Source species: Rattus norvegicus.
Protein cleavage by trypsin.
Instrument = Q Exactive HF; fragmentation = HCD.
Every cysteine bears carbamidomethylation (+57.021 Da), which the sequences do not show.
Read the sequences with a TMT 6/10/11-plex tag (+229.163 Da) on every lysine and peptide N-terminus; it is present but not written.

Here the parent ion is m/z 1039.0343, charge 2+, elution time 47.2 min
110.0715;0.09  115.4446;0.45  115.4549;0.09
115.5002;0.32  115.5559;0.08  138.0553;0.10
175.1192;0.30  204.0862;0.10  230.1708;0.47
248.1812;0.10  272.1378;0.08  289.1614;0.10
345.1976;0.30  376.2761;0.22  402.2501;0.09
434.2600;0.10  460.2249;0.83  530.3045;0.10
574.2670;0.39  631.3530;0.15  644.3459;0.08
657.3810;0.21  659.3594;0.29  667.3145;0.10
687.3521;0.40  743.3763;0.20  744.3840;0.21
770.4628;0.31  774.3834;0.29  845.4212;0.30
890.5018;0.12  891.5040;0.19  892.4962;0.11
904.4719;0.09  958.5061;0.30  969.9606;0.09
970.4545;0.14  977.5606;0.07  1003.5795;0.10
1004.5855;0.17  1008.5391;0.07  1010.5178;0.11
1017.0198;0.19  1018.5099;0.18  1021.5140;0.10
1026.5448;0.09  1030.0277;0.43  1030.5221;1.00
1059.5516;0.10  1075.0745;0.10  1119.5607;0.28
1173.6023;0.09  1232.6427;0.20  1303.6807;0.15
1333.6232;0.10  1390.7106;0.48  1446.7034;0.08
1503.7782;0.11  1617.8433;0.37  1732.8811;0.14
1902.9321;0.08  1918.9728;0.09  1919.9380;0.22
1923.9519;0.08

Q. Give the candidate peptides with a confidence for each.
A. {"DDNISALTNCITQLNR": "high"}

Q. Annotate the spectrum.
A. 175.1192 y(1), 230.1708 intact tag, 272.1378 y(2)-NH3, 289.1614 y(2), 345.1976 b(1), 402.2501 y(3), 460.2249 b(2), 530.3045 y(4), 574.2670 b(3), 631.3530 y(5), 659.3594 a(4), 687.3521 b(4), 774.3834 b(5), 845.4212 b(6), 904.4719 y(7), 958.5061 b(7), 1018.5099 y(8), 1030.0277 p-H2O++, 1030.5221 p-NH3++, 1059.5516 b(8), 1119.5607 y(9), 1173.6023 b(9), 1232.6427 y(10), 1303.6807 y(11), 1333.6232 b(10), 1390.7106 y(12), 1446.7034 b(11), 1617.8433 y(14), 1732.8811 y(15), 1902.9321 b(15)

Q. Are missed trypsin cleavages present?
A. No site was missed.

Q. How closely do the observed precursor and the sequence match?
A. Referenced to the computed m/z of 1039.0309, the error is +3.3 ppm.